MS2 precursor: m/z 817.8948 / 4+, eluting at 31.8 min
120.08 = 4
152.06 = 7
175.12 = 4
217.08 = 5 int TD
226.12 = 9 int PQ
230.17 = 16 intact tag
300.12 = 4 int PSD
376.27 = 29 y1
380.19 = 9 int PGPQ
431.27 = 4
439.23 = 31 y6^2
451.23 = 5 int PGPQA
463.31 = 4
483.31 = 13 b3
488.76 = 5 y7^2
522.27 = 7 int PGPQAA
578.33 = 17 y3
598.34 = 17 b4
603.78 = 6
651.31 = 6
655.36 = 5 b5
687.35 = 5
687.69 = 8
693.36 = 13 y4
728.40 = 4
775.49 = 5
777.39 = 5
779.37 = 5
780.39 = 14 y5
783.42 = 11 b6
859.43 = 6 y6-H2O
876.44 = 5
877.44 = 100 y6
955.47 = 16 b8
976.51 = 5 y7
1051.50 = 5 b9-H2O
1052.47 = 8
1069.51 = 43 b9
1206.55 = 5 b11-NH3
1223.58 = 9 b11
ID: [TMT6plex]-GPVDGQGDNPGPQAAEQGTDTAVPSDSDK[TMT6plex] (90%)
Molecular formula: C129[13C]8H216N36[15N]2O54; Calculated monoisotopic mass: 3267.5533 Da; Error: -1.0 ppm; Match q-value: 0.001; Source protein: Heat shock 70 kDa protein 4 (HSPA4, P34932); Organism: Homo sapiens; Neutral mass: 3267.550 Da; Peptide ends: one end was not made by the enzyme

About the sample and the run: organism=Homo sapiens. Enzymatic digestion was performed using trypsin. The fragmentation method was HCD, and the measurements were made on LTQ Orbitrap.